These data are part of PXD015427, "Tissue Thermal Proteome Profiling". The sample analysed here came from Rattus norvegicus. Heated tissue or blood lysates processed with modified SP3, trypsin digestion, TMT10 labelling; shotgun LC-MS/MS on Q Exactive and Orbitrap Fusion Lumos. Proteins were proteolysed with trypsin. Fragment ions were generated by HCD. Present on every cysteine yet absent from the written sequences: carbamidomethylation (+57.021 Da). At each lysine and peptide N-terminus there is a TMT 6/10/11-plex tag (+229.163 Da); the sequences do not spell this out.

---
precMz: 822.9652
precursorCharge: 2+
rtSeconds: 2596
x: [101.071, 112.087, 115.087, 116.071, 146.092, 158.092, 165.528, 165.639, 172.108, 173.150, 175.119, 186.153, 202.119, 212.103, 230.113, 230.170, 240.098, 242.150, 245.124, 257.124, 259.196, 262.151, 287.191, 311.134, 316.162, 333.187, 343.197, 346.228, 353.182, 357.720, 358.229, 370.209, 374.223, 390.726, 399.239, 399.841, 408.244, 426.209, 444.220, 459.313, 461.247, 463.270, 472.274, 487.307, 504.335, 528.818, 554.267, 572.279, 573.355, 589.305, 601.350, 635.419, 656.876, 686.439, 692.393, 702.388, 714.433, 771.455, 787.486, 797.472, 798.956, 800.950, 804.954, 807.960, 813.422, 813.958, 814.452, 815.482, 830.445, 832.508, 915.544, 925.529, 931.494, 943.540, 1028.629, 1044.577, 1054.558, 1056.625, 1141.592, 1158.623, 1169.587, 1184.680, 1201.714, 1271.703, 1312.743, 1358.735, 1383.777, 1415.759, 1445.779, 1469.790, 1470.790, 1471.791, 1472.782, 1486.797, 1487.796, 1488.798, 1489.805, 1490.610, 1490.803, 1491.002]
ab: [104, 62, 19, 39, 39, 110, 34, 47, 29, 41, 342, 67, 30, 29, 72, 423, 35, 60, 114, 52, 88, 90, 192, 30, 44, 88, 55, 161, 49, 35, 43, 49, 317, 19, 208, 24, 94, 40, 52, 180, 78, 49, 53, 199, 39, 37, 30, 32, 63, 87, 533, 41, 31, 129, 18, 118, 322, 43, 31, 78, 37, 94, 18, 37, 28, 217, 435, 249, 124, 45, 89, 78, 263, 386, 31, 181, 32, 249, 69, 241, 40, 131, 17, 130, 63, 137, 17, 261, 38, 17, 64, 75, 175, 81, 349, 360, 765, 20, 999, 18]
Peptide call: GSLNLTQLQQASR
Confidence in the match: 0.99
Could also be: none found
Formula: C66[13C]4H122N21[15N]O23
Calculated monoisotopic mass: 1643.9158 Da
Explained intensity: 61%
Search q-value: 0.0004
Residues the ladder does not order: none
Peak identities: 601.350 (b4); 814.452 (precursor-NH3^2+); 230.170 (tag ion); 943.540 (b7); 175.119 (y1); 714.433 (b5); 374.223 (b2); 931.494 (y8); 815.482 (b6); 1056.625 (b8); 1158.623 (y10); 813.958 (precursor-H2O^2+); 487.307 (b3); 287.191 (b1); 1044.577 (y9); 459.313 (a3); 346.228 (a2); 1358.735 (y12); 1184.680 (b9); 1271.703 (y11); 686.439 (a5); 830.445 (y7); 702.388 (y6); 245.124 (y2-NH3); 158.092 (y1-NH3); 101.071 (imm(Q)); 262.151 (y2); 915.544 (a7); 333.187 (y3); 259.196 (a1); 589.305 (y5); 797.472 (b6-H2O); 461.247 (y4); 925.529 (b7-H2O); 230.113 (TQ internal); 1141.592 (y10-NH3); 1312.743 (b10); 573.355 (a4); 112.087 (imm(R-NH3)); 242.150 (QL internal); 343.197 (LTQ internal); 257.124 (QQ internal); 444.220 (y4-NH3); 370.209 (QLQ internal); 316.162 (y3-NH3); 572.279 (y5-NH3); 1028.629 (a8); 787.486 (a6); 202.119 (TQ-CO internal); 212.103 (TQ-H2O internal); 813.422 (y7-NH3); 1383.777 (b11)